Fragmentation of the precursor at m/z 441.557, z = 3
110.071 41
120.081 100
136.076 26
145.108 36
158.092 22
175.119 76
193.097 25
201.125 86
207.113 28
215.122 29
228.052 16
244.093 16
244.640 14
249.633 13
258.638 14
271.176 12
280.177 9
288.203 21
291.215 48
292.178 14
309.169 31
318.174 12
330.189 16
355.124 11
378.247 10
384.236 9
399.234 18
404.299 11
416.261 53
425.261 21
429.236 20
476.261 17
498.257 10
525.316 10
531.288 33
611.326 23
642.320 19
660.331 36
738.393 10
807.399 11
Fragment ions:
- y1 +R, 175.119
- y2 +L, 288.203
- y3 +Q, 416.261
- y4 +D, 531.288
- y5 +E, 660.331
- y6 +F, 807.399
- b1 +(itraq4)-F, 292.178
- b2 +H, 429.236
- b2++, 215.122
- b3++ +S, 258.638
- y1-NH3, 158.092
- y2-NH3, 271.176
- y3-NH3, 399.234
- y5-H2O, 642.320
- b3-H2O, 498.257
- b3-H2O++, 249.633
- internal DQ, 244.093
- imm H, 110.071
- imm F, 120.081
- whole tag, 145.108
Top hit: (itraq4)-FHSFEDQLR [high, 99%]
PTMs: an iTRAQ 4-plex tag on the N-terminus
Molecular formula: C57[13C]3H87N16[15N]O17
Matched intensity: 58%
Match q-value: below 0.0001
Observed mass: 1321.649 Da

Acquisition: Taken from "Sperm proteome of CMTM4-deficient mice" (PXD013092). Sample species: Mus musculus. The protease used was trypsin. MS/MS acquired on Q Exactive.